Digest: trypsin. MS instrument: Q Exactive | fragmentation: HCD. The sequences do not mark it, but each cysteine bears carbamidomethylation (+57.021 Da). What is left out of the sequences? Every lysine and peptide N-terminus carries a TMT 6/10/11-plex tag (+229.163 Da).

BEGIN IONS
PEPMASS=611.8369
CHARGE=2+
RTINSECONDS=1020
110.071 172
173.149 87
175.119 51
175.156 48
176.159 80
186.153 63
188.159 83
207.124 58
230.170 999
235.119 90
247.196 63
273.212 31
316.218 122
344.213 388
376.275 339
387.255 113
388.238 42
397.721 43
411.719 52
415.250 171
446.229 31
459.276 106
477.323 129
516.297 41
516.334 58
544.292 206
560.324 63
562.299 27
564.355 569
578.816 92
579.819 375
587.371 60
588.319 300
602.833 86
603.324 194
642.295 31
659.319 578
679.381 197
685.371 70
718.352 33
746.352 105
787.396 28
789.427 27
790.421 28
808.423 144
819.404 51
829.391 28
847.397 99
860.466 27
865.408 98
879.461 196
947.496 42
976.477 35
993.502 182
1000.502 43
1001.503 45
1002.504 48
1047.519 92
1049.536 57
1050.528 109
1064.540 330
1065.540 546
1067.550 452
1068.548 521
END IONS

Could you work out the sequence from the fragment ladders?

The precursor, m/z 611.8369 with charge state 2+, has neutral mass 1221.659 Da.

From the C-terminus, the y series, with water plus one proton (19.018) as its origin:
y1 376.275: +357.257 = K(+229.16)
y2 477.323: +101.048 = T
y3 564.355: +87.032 = S
y4 679.381: +115.026 = D
y5 808.423: +129.042 = E
y6 879.461: +71.038 = A
The gap from the last y ion to the whole peptide (MH+) is 343.21, which corresponds to N with the terminal +229.16

From a start of one proton (1.007), the b ions read from the N-terminal end:
b1 344.213: +343.206 = N with the terminal +229.16
b2 415.250: +71.037 = A
b3 544.292: +129.042 = E
b4 659.319: +115.027 = D
b5 746.352: +87.033 = S
b6 847.397: +101.045 = T
Subtracting water and the last b ion from MH+: 357.26 = K(+229.16)

For the matched peptide, NAEDSTK, the calculated mass is 1221.661 Da.

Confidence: 99%
Annotated peaks: 230.170 -> cleaved tag; 316.218 -> a1; 344.213 -> b1; 376.275 -> y1; 387.255 -> a2; 415.250 -> b2; 477.323 -> y2; 516.297 -> a3; 544.292 -> b3; 564.355 -> y3; 602.833 -> p-H2O++; 603.324 -> p-NH3++; 642.295 -> b4-NH3; 659.319 -> b4; 679.381 -> y4; 718.352 -> a5; 746.352 -> b5; 790.421 -> y5-H2O; 808.423 -> y5; 819.404 -> a6; 829.391 -> b6-H2O; 847.397 -> b6; 879.461 -> y6